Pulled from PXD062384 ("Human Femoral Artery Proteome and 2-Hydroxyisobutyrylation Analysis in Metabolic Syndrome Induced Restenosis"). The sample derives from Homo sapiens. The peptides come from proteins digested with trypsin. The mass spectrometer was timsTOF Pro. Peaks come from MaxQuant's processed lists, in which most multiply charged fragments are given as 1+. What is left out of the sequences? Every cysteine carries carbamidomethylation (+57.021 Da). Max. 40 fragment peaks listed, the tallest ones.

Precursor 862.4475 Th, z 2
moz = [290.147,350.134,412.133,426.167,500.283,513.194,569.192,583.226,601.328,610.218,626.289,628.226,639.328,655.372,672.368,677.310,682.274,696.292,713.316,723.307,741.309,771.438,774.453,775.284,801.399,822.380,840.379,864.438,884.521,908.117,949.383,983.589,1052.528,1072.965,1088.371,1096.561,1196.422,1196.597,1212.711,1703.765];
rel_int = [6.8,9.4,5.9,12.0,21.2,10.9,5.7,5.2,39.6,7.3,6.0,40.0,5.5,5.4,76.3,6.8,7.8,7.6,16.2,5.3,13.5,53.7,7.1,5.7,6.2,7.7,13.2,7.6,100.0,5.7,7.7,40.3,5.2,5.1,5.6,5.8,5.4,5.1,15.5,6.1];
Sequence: SDFYDIVLVATPLN[+0.9840]R
Probability: 0.98
Modified residues: deamidation on N14 | Elemental formula: C79H122N18O25 | Error: -1.4 ppm | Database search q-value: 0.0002 | Source protein: Prenylcysteine oxidase 1 (PCYOX1, Q9UHG3) | Measured neutral mass: 1722.880 Da | Residues the ladder does not order: S1-F3, P12-L13, N14-R15
Peak annotations:
290.147  y(2)
500.283  y(4)
601.328  y(5)
672.368  y(6)
771.438  y(7)
884.521  y(8)
983.589  y(9)
350.134  b(3)
513.194  b(4)
628.226  b(5)
741.309  b(6)
840.379  b(7)
1052.528  b(9)
610.218  b(5)-H2O
713.316  a(6)
426.167  int. DFY